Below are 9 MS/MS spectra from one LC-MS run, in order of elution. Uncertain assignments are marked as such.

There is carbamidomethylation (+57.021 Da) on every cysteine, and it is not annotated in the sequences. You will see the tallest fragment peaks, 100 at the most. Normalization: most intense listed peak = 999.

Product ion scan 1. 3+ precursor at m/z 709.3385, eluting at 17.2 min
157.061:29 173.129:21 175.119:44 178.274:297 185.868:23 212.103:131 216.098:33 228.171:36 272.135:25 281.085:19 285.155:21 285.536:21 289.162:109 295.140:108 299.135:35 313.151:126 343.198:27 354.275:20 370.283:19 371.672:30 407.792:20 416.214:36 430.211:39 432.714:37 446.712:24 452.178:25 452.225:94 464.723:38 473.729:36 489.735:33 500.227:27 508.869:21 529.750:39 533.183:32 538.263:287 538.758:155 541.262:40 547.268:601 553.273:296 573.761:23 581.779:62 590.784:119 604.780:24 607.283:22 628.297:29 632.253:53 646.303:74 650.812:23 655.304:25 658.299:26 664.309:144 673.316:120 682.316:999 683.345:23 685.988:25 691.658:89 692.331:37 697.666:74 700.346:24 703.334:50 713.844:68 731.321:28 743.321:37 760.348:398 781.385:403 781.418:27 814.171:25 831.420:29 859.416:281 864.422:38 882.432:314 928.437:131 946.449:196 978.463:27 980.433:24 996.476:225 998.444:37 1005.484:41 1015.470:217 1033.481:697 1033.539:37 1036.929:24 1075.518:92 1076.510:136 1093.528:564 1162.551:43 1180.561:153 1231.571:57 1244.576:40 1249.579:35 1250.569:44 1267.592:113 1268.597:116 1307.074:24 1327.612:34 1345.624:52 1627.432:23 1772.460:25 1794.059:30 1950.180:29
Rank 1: KVN[Deamidated]DSTNVSSPNTVETYNR
Chance of being right: 0.98
Molecular formula: C87H140N26O36
Calculated mass: 2124.9924 Da
Mass error: +0.6 ppm
Annotated peaks: 175.119 (y1), 212.103 (int. PN), 216.098 (int. TN), 228.171 (b2), 272.135 (y2-NH3), 289.162 (y2), 295.140 (int. PNT-H2O), 299.135 (int. SPN), 313.151 (int. PNT), 343.198 (b3), 371.672 (b7-H2O++), 430.211 (b8++), 432.714 (y7-H2O++), 452.225 (y3), 464.723 (b9-H2O++), 473.729 (b9++), 489.735 (y8-H2O++), 538.263 (y9-H2O++), 538.758 (y9-NH3++), 541.262 (int. PNTVE), 547.268 (y9++), 553.273 (y4), 581.779 (y10-H2O++), 590.784 (y10++), 628.297 (b6-H2O), 646.303 (b6), 664.309 (y5-H2O), 673.316 (b13++), 682.316 (y5), 703.334 (prec-H2O+++), 713.844 (b14-H2O++), 743.321 (b7-NH3), 760.348 (b7), 781.385 (y6), 831.420 (a8), 859.416 (b8), 864.422 (y7-H2O), 882.432 (y7), 928.437 (b9-H2O), 946.449 (b9), 978.463 (y8-H2O), 996.476 (y8), 1005.484 (a10), 1015.470 (b10-H2O), 1033.481 (b10), 1075.518 (y9-H2O), 1076.510 (y9-NH3), 1093.528 (y9), 1162.551 (y10-H2O), 1180.561 (y10), 1244.576 (b12), 1249.579 (y11-H2O), 1250.569 (y11-NH3), 1267.592 (y11), 1268.597 (y11 M+1), 1327.612 (b13-H2O), 1345.624 (b13)

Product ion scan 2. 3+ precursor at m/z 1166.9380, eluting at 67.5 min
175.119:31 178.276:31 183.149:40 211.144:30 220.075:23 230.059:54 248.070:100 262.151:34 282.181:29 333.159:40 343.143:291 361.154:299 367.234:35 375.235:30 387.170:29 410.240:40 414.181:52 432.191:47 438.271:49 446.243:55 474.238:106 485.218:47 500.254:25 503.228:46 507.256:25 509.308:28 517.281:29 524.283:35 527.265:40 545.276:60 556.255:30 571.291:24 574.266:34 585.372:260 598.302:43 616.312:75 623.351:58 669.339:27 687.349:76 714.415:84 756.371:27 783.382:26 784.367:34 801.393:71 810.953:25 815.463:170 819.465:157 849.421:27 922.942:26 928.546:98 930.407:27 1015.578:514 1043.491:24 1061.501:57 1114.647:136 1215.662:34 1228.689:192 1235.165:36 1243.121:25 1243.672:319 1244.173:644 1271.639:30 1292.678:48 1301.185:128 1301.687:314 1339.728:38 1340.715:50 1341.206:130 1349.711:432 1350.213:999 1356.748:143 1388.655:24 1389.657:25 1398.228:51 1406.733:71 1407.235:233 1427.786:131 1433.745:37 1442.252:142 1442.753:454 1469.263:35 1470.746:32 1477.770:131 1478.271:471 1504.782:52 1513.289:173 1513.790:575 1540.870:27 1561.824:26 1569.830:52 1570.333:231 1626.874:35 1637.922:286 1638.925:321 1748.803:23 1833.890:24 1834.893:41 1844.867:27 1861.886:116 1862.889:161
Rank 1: CSIIAAANPN[Deamidated]GGRYNSTLPLAQNVSLTEPILSR
Chance of being right: 0.80
Competing matches: CSIIAAANPNGGRYN[Deamidated]STLPLAQNVSLTEPILSR, 0.15
Annotated peaks for the first candidate: 175.119 (y1), 183.149 (int. LP-CO), 211.144 (int. LP), 220.075 (a2), 230.059 (b2-H2O), 248.070 (b2), 262.151 (y2), 282.181 (int. PLA), 333.159 (a3), 343.143 (b3-H2O), 361.154 (b3), 375.235 (y3), 410.240 (int. PLAQ), 446.243 (a4), 474.238 (b4), 517.281 (a5), 524.283 (int. PLAQN), 527.265 (b5-H2O), 545.276 (b5), 585.372 (y5), 598.302 (b6-H2O), 616.312 (b6), 623.351 (int. PLAQNV), 669.339 (b7-H2O), 687.349 (b7), 714.415 (y6), 783.382 (b8-H2O), 784.367 (b8-NH3), 801.393 (b8), 810.953 (y15-NH3++), 815.463 (y7), 819.465 (y15++), 922.942 (b18-NH3++), 928.546 (y8), 1015.578 (y9), 1114.647 (y10), 1228.689 (y11), 1235.165 (y23-NH3++), 1243.672 (y23++), 1244.173 (y23++ M+1), 1292.678 (y24-NH3++), 1301.185 (y24++), 1301.687 (y24++ M+1), 1339.728 (y12-NH3), 1340.715 (y25-H2O++), 1341.206 (y25-NH3++), 1349.711 (y25++), 1350.213 (y25++ M+1), 1356.748 (y12), 1398.228 (y26-NH3++), 1406.733 (y26++), 1427.786 (y13), 1433.745 (y27-NH3++), 1442.252 (y27++), 1442.753 (y27++ M+1), 1469.263 (y28-NH3++), 1477.770 (y28++), 1504.782 (y29-NH3++), 1513.289 (y29++), 1513.790 (y29++ M+1), 1540.870 (y14), 1569.830 (y30++), 1637.922 (y15), 1638.925 (y15 M+1), 1748.803 (b17), 1833.890 (a18), 1834.893 (a18 M+1), 1844.867 (b18-NH3), 1861.886 (b18), 1862.889 (b18 M+1)

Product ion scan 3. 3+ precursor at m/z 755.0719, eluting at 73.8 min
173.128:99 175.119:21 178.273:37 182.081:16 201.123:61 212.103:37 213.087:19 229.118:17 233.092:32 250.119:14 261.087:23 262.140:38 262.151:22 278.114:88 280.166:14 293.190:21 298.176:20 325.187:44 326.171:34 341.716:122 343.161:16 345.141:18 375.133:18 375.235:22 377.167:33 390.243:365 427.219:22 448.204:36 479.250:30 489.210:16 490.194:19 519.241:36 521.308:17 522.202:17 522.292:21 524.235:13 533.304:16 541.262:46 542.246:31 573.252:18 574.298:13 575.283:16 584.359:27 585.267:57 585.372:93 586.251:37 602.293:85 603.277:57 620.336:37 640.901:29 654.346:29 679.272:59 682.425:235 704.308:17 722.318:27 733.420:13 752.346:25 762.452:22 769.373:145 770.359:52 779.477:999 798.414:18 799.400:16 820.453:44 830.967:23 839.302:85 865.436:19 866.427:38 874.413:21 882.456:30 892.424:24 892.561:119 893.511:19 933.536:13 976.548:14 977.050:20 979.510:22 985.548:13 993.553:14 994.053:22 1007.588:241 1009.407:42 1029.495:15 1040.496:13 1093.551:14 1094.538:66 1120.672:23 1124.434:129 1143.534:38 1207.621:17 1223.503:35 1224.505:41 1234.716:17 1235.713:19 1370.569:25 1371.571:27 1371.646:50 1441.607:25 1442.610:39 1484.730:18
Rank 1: YNPN[Deamidated]LPVTENIDLPPPLLSR
Chance of being right: 0.95
Molecular formula: C103H163N25O32
Calculated mass: 2262.1896 Da
Mass error: +1.9 ppm
Annotated peaks: 173.128 (int. VT-CO), 175.119 (y1), 201.123 (int. VT), 212.103 (int. NP), 213.087 (int. PN[Deamidated]), 229.118 (int. N[Deamidated]L), 250.119 (a2), 261.087 (b2-NH3), 262.151 (y2), 278.114 (b2), 280.166 (int. PVT-H2O), 293.190 (y5++), 298.176 (int. PVT), 326.171 (int. PN[Deamidated]L), 341.716 (y6++), 343.161 (int. NID), 345.141 (int. TEN), 375.235 (y3), 390.243 (y7++), 427.219 (int. PVTE), 490.194 (b4), 522.292 (int. PN[Deamidated]LPV), 541.262 (int. PVTEN), 575.283 (a5), 585.267 (b5-H2O), 585.372 (y5), 586.251 (b5-NH3), 603.277 (b5), 654.346 (int. PVTENI), 682.425 (y6), 762.452 (y7-NH3), 779.477 (y7), 799.400 (b7), 830.967 (y15++), 892.561 (y8), 993.553 (y18++), 994.053 (y18++ M+1), 1007.588 (y9), 1029.495 (b9), 1120.672 (y10), 1143.534 (b10), 1234.716 (y11), 1235.713 (y11 M+1), 1371.646 (b12), 1484.730 (b13)

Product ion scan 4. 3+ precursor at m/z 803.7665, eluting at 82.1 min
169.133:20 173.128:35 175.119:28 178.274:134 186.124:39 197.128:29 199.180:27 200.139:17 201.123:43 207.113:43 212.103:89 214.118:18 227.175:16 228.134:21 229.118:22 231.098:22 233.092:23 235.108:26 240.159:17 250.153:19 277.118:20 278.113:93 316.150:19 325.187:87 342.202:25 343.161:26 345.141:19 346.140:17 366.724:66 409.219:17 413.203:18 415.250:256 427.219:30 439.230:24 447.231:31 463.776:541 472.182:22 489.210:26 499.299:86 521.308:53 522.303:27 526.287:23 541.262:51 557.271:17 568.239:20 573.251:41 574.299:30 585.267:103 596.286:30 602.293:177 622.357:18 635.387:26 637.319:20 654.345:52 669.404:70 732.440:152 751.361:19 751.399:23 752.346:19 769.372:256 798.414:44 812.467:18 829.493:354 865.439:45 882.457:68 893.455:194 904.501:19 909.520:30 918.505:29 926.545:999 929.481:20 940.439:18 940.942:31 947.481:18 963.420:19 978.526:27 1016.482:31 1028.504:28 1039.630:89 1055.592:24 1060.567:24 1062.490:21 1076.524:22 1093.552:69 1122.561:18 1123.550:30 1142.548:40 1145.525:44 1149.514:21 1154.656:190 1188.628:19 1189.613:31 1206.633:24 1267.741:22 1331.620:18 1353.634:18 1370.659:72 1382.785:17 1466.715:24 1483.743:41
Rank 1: YNPNLPVTENIDLPPPLLSRF
Chance of being right: 0.99
Molecular formula: C112H173N27O32
Calculated mass: 2408.2740 Da
Mass error: +1.5 ppm
Annotated peaks: 169.133 (int. PV-CO), 173.128 (int. VT-CO), 197.128 (int. PV), 199.180 (int. LL-CO), 200.139 (int. NL-CO), 201.123 (int. VT), 212.103 (int. NP), 227.175 (int. LL), 228.134 (int. NL), 229.118 (int. ID), 231.098 (int. TE), 278.113 (b2), 325.187 (int. PNL), 342.202 (int. IDL), 343.161 (int. NID), 345.141 (int. TEN), 366.724 (y6++), 409.219 (y3), 415.250 (y7++), 427.219 (int. PVTE), 439.230 (int. NPNL), 463.776 (y8++), 472.182 (b4-NH3), 489.210 (b4), 521.308 (int. PNLPV), 522.303 (y4), 541.262 (int. PVTEN), 574.299 (a5), 585.267 (b5-NH3), 602.293 (b5), 622.357 (int. PNLPVT), 635.387 (y5), 654.345 (int. PVTENI), 732.440 (y6), 798.414 (b7), 812.467 (y7-NH3), 829.493 (y7), 904.501 (y16++), 909.520 (y8-NH3), 926.545 (y8), 1028.504 (b9), 1039.630 (y9), 1142.548 (b10), 1154.656 (y10), 1267.741 (y11), 1353.634 (b12-NH3), 1370.659 (b12), 1466.715 (b13-NH3), 1483.743 (b13)

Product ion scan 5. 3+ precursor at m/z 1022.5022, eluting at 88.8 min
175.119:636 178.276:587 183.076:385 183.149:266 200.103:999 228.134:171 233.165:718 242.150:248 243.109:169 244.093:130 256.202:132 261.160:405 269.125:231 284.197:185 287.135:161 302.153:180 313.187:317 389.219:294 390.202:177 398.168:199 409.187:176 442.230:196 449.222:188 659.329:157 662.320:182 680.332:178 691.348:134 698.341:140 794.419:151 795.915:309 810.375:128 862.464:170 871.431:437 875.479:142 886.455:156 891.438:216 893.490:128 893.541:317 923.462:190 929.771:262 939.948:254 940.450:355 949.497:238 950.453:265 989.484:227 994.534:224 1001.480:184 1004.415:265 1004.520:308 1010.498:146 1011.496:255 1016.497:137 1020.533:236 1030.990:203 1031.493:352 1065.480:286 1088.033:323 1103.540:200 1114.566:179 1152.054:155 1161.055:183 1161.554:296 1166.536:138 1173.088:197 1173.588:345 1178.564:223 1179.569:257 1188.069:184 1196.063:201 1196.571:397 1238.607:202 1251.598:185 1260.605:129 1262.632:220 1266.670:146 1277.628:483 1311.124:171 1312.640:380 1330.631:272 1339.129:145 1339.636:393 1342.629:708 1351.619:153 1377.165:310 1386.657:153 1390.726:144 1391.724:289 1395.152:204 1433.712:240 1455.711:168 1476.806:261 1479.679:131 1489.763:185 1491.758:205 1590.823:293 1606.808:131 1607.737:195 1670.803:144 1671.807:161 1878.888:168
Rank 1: AQIEFMK[Acetyl]IYDLN[Deamidated]TIYIDYQHLSM[Oxidation]R at M+1
Chance of being right: 0.90
Molecular formula: C139H210N32O42S2
Calculated mass: 3063.4722 Da
Annotated peaks: 175.119 (y1), 183.076 (b2-NH3), 200.103 (b2), 313.187 (b3), 390.202 (int. IEF), 409.187 (y3), 442.230 (b4), 449.222 (int. FMK[Acetyl]), 659.329 (y5), 886.455 (y7-CH4SO), 950.453 (y7), 1001.480 (y8-CH4SO), 1016.497 (prec-NH3+++), 1031.493 (y16++), 1065.480 (y8), 1088.033 (y17++), 1114.566 (y9-CH4SO), 1173.088 (y18++), 1173.588 (y18++ M+1), 1178.564 (y9), 1179.569 (y9 M+1), 1238.607 (y19++), 1277.628 (y10-CH4SO), 1491.758 (y12-CH4SO), 1670.803 (y13), 1671.807 (y13 M+1)

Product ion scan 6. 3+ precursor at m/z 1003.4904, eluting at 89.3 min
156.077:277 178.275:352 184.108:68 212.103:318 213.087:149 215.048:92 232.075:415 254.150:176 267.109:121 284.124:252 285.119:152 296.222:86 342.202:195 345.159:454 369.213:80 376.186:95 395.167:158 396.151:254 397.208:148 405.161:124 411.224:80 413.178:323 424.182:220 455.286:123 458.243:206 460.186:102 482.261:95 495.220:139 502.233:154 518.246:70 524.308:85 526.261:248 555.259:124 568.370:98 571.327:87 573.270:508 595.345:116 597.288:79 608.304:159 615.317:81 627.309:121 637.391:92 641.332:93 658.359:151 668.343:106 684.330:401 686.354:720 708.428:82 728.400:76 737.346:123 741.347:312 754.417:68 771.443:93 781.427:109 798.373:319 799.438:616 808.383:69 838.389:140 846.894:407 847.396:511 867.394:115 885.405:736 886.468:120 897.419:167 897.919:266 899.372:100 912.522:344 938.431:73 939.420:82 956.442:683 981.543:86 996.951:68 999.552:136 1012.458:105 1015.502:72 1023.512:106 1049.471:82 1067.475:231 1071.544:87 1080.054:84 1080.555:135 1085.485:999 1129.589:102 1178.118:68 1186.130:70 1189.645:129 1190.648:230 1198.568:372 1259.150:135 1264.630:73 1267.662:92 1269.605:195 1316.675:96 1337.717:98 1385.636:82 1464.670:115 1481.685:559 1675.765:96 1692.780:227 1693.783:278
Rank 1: ACILDILLSSETPNPDAIEASNGTIQEH
Chance of being right: 0.99
Molecular formula: C127H206N34O48S
Calculated mass: 3007.4444 Da
Mass error: +1.6 ppm
Annotated peaks: 156.077 (y1), 184.108 (int. PN-CO), 212.103 (int. PN), 213.087 (int. PD), 232.075 (b2), 267.109 (y2-H2O), 284.124 (int. PDA), 285.119 (y2), 342.202 (int. ILD), 345.159 (b3), 395.167 (y3-H2O), 396.151 (y3-NH3), 397.208 (int. PDAI), 405.161 (int. SSET), 413.178 (y3), 424.182 (int. PNPD), 455.286 (int. ILDI), 458.243 (b4), 495.220 (int. PNPDA), 502.233 (int. CILD), 526.261 (y4), 555.259 (b5-H2O), 573.270 (b5), 597.288 (int. PDAIEA), 608.304 (int. PNPDAI), 627.309 (y5), 658.359 (a6), 668.343 (b6-H2O), 684.330 (y6), 686.354 (b6), 741.347 (y14++), 771.443 (a7), 781.427 (b7-H2O), 798.373 (y7), 799.438 (b7), 846.894 (y16++), 847.396 (y16++ M+1), 867.394 (y8-H2O), 885.405 (y8), 897.419 (y17++), 897.919 (y17++ M+1), 912.522 (b8), 938.431 (y9-H2O), 939.420 (y9-NH3), 956.442 (y9), 981.543 (b9-H2O), 999.552 (b9), 1067.475 (y10-H2O), 1085.485 (y10), 1198.568 (y11), 1269.605 (y12), 1316.675 (b12), 1464.670 (y14-NH3), 1481.685 (y14), 1675.765 (y16-NH3), 1692.780 (y16), 1693.783 (y16 M+1)

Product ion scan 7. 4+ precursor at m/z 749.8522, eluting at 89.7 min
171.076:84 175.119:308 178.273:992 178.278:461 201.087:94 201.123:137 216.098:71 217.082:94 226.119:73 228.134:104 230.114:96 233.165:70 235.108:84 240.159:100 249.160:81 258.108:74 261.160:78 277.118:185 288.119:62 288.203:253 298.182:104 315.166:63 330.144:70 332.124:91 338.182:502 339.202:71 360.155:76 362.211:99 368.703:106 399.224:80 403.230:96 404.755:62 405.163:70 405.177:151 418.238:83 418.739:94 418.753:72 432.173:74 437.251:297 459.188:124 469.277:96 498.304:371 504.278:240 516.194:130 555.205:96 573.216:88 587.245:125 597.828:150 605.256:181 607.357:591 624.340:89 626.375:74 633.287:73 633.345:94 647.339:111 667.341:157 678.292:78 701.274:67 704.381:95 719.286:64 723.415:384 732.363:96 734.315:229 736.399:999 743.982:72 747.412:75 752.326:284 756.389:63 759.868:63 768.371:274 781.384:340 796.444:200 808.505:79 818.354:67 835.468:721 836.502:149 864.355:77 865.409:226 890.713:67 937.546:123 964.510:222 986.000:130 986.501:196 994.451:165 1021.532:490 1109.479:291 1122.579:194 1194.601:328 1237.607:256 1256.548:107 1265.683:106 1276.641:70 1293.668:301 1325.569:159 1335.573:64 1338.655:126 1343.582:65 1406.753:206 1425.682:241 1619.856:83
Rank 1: EAFEQFLEDFSVQSTDTGEVEK[Acetyl]VYR at M+1
Chance of being right: 0.99
Molecular formula: C133H195N31O48
Calculated mass: 2994.3771 Da
Annotated peaks: 175.119 (y1), 201.087 (b2), 216.098 (int. QS), 217.082 (int. TD), 228.134 (int. VQ), 230.114 (int. EQ-CO), 233.165 (int. FL-CO), 235.108 (int. FS), 258.108 (int. EQ), 261.160 (int. FL), 277.118 (int. FE), 288.119 (int. TGE), 315.166 (int. SVQ), 330.144 (b3-H2O), 338.182 (y2), 368.703 (y5++), 399.224 (int. VEK[Acetyl]), 405.163 (int. STDT), 405.177 (int. FEQ), 418.238 (y6++), 418.739 (y6++ M+1), 432.173 (int. QSTD), 437.251 (y3), 459.188 (b4-H2O), 587.245 (b5-H2O), 605.256 (b5), 607.357 (y4), 734.315 (b6-H2O), 736.399 (y5), 752.326 (b6), 768.371 (y13-H2O++), 835.468 (y6), 865.409 (b7), 964.510 (y7), 994.451 (b8), 1021.532 (y8), 1109.479 (b9), 1122.579 (y9), 1237.607 (y10), 1256.548 (b10), 1325.569 (b11-H2O), 1338.655 (y11), 1343.582 (b11), 1425.682 (y12)

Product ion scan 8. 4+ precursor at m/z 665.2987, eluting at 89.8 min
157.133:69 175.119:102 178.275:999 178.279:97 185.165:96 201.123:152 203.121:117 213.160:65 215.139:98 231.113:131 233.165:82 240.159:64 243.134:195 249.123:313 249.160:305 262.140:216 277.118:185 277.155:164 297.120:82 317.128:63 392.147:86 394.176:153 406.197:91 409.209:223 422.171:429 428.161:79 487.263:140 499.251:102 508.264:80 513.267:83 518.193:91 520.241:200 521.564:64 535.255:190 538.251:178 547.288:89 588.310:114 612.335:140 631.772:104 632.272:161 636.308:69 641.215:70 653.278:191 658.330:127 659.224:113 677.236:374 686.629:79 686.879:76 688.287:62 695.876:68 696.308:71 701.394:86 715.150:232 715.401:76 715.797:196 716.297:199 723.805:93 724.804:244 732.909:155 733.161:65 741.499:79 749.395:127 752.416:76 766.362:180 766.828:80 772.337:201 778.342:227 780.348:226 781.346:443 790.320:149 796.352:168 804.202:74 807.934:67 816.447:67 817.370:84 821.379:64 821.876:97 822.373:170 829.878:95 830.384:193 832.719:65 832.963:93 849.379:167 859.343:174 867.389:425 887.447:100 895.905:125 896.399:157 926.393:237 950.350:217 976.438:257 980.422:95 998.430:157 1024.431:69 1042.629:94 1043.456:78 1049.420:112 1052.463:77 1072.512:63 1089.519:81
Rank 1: EFYLEGGAMVLADGGVVCIDEFDK with an aluminium ion in place of three protons (+23.958 Da) (unlocalised)
Chance of being right: 0.90
Annotated peaks: 185.165 (int. VL-CO), 213.160 (int. VL), 215.139 (int. LE-CO), 243.134 (int. LE), 249.123 (a2), 249.160 (int. YL-CO), 262.140 (y2), 277.118 (b2), 277.155 (int. YL), 317.128 (int. GGAM), 392.147 (int. EFD), 406.197 (int. YLE), 409.209 (y3), 422.171 (b3-H2O), 520.241 (y4-H2O), 535.255 (b4-H2O), 538.251 (y4), 631.772 (y11++), 632.272 (y11++ M+1), 659.224 (y5-H2O), 677.236 (y5), 715.797 (y13-H2O++), 716.297 (y13-H2O++ M+1), 724.804 (y13++), 772.337 (y14-H2O++), 778.342 (b7-H2O), 781.346 (y14++), 790.320 (y6), 796.352 (b7), 821.876 (y15-H2O++), 822.373 (y15-H2O++ M+1), 849.379 (b8-H2O), 867.389 (b8), 896.399 (y16++), 950.350 (y7), 980.422 (b9-H2O), 998.430 (b9), 1049.420 (y8)

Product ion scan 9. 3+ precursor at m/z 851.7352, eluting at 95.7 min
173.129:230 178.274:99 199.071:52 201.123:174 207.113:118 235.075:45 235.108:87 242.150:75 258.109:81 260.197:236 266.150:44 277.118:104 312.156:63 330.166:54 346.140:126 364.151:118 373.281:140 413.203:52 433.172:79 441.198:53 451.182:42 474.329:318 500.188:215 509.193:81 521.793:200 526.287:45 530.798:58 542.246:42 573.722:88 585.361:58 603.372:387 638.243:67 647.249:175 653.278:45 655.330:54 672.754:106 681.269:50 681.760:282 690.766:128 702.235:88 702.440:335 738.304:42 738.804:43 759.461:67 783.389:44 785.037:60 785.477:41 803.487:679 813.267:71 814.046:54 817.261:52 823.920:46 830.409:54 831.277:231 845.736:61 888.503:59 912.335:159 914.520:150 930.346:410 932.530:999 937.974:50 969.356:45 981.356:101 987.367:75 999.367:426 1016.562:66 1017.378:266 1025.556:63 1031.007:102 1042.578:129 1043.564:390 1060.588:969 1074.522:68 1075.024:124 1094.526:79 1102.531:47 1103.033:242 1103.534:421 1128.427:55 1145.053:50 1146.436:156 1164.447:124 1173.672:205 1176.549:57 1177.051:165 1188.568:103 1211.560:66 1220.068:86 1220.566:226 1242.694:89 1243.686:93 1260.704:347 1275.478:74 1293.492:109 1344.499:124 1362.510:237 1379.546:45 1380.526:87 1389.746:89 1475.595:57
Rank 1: ISM[Oxidation]GSGEEVSFESLQETVETLLK plus an aluminium ion in place of three protons (+23.958 Da), site not determined
Chance of being right: 0.90
Annotated peaks: 173.129 (a2), 201.123 (b2), 207.113 (int. SF-CO), 235.075 (int. SM[Oxidation]), 235.108 (int. SF), 242.150 (int. LQ), 258.109 (int. QE), 260.197 (y2), 277.118 (int. FE), 312.156 (int. ESL-H2O), 330.166 (int. ESL), 346.140 (int. SFE-H2O), 364.151 (int. SFE), 373.281 (y3), 451.182 (int. SFES), 474.329 (y4), 521.793 (y9-H2O++), 530.798 (y9++), 585.361 (y5-H2O), 603.372 (y5), 702.235 (b7), 702.440 (y6), 785.477 (y7-H2O), 803.487 (y7), 813.267 (b8-H2O), 831.277 (b8), 845.736 (prec-H2O+++), 912.335 (b9-H2O), 914.520 (y8-H2O), 930.346 (b9), 932.530 (y8), 999.367 (b10-H2O), 1017.378 (b10), 1042.578 (y9-H2O), 1043.564 (y9-NH3), 1060.588 (y9), 1094.526 (y20-H2O++), 1146.436 (b11-H2O), 1164.447 (b11), 1173.672 (y10), 1211.560 (y22-H2O++), 1220.566 (y22++), 1242.694 (y11-H2O), 1243.686 (y11-NH3), 1260.704 (y11), 1275.478 (b12-H2O), 1293.492 (b12), 1362.510 (b13-H2O), 1380.526 (b13), 1389.746 (y12), 1475.595 (b14-H2O)

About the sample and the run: Source organism: Saccharomyces cerevisiae. Conditions of this sample: run type: fraction series; material: purified MCM2-7 double hexamer-Sld3/Sld7 protein complex; treatment: BS3 crosslinking; dose: 5 mM BS3; extract: tryptic peptides, size exclusion enriched crosslinked peptides; fraction: SEC fraction 7. Protease for the digest: trypsin. Recorded on Orbitrap Fusion Lumos.